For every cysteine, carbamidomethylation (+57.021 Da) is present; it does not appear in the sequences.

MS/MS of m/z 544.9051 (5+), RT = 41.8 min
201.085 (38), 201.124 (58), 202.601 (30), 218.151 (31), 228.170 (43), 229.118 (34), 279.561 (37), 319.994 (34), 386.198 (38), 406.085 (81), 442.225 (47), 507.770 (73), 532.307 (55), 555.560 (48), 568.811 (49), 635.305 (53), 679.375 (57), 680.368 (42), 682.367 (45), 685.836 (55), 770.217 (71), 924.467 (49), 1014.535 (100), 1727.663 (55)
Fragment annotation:
1014.535  y9
507.770  y9^2
201.124  y2-NH3
679.375  y6
532.307  y5
228.170  b2
218.151  y2
Proposed sequence: VKAEGPGLNRTGVELGKPTHFTVNAK (prob. 0.60)
Neutral mass: 2719.489 Da

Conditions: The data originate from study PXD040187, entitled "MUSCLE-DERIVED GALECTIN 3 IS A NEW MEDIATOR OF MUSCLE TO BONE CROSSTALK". Source species: Mus musculus. enzyme=trypsin. Data acquired on Q Exactive.